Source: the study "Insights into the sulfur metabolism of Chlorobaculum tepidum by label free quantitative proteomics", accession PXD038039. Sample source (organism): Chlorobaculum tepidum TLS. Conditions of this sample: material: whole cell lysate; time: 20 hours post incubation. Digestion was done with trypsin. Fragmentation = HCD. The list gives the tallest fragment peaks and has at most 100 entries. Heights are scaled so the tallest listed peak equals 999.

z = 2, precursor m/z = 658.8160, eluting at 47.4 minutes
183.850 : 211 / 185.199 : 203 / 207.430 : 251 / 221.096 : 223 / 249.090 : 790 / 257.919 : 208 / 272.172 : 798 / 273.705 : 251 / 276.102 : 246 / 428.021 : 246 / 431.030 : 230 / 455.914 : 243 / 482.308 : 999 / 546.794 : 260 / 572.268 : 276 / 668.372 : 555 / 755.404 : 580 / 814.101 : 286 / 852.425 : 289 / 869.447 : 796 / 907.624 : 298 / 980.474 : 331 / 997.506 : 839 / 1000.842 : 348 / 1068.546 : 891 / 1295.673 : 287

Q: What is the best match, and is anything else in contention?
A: M[Oxidation]TAQNSGEPIPR
Probability: 0.99
Alternatives: nothing close

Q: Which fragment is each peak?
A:
482.308 → y4
1068.546 → y10
997.506 → y9
272.172 → y2
869.447 → y8
249.090 → b2
755.404 → y7
668.372 → y6
980.474 → y9-NH3
852.425 → y8-NH3
221.096 → a2